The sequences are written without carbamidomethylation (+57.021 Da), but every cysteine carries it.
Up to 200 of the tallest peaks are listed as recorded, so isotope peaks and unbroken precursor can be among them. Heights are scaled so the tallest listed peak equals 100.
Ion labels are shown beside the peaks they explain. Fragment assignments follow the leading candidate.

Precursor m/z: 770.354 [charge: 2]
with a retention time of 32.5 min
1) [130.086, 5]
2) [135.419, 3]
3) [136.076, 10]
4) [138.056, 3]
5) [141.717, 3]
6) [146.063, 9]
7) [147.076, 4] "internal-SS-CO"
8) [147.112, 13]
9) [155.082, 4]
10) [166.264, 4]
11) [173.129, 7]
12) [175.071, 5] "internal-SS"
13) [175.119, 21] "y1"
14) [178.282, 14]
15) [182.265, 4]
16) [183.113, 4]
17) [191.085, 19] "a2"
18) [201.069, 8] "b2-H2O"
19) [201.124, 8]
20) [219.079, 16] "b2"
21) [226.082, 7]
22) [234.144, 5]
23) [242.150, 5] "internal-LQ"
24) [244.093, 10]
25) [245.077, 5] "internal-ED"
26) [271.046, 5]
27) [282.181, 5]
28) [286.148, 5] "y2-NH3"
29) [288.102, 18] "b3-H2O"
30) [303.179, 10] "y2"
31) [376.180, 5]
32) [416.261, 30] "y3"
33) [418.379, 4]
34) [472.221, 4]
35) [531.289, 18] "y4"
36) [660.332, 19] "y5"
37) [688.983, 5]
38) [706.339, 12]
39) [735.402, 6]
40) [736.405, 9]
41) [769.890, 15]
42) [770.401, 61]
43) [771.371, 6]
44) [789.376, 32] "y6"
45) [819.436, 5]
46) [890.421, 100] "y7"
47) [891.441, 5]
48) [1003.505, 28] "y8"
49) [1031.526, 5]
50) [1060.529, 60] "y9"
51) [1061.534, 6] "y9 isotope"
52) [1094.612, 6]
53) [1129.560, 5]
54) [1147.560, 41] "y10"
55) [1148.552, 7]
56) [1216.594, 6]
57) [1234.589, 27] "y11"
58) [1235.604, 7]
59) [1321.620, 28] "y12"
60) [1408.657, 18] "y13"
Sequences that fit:
1. MSSSSGLTEEDLQR | 99%
PTMs: none
Cleavages seen: 13 of 13
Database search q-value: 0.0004

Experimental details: Conditions of this sample: organism: Dichocoenia stokesii; material: coral nubbin (tissue with skeleton). The protease here was trypsin. MS/MS acquired on Orbitrap Fusion Lumos.